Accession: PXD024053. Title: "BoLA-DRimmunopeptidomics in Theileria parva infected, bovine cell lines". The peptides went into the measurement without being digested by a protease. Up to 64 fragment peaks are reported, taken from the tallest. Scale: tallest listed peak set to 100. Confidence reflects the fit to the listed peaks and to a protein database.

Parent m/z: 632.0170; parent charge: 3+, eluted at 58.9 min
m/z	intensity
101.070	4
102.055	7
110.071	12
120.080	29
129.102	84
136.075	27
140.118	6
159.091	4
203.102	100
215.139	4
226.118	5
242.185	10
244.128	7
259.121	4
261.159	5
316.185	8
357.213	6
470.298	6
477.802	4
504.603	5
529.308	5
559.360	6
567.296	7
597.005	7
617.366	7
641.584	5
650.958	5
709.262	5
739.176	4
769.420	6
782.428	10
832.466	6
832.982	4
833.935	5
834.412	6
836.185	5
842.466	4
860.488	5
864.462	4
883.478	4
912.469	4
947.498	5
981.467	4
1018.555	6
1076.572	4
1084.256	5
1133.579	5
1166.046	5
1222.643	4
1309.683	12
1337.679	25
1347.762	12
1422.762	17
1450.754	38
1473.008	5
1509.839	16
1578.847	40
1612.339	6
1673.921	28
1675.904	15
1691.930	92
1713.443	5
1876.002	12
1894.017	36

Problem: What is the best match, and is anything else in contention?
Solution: KDLLFKDSADGFLKIPS
P(correct): 0.99

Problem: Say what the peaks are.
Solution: 120.080 = immonium F; 203.102 = y2; 226.118 = b2-H2O; 242.185 = internal-LK; 244.128 = b2; 261.159 = internal-LF; 316.185 = y3; 357.213 = b3; 470.298 = b4; 567.296 = b10^2; 617.366 = b5; 769.420 = y14^2; 842.466 = b7-H2O; 860.488 = b7; 883.478 = y16^2; 1018.555 = b9; 1133.579 = b10; 1309.683 = a12; 1337.679 = b12; 1422.762 = a13; 1450.754 = b13; 1578.847 = b14; 1673.921 = b15-H2O; 1691.930 = b15; 1894.017 = parent

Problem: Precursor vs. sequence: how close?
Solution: The m/z calculates to 632.0155, so the error is +2.3 ppm.